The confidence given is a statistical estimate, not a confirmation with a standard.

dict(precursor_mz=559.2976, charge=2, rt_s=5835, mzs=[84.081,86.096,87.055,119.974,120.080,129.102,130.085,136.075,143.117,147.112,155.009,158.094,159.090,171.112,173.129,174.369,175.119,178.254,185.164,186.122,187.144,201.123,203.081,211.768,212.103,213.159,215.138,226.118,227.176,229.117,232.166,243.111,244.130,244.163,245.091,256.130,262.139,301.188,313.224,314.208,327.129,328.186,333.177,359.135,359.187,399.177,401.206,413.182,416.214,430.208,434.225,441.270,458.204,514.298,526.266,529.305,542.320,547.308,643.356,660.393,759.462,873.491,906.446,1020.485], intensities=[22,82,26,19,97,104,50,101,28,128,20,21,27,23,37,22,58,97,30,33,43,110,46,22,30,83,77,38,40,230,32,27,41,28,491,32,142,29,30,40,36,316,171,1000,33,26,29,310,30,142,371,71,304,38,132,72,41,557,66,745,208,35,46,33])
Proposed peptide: FN(-17.03)NVLLTADK [medium]
Annotated peaks: immonium K-NH3 = 84.08; immonium L/I = 86.10; immonium N = 87.06; immonium F = 120.08; y1-H2O = 129.10; y1-NH3 = 130.09; y1 = 147.11; int VL-CO = 185.16; int LT-CO = 187.14; int VL = 213.16; int LT = 215.14; int LL = 227.18; y2-H2O = 244.13; b2 = 245.09; y2 = 262.14; y3 = 333.18; b3 = 359.14; int LTAD = 401.21; y4-H2O = 416.21; a4 = 430.21; y4 = 434.23; b4 = 458.20; y5 = 547.31; y6 = 660.39; y7 = 759.46

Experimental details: Conditions of this sample: organism: Saccharomyces cerevisiae. Proteolysis was carried out with trypsin. Precursors were fragmented using HCD.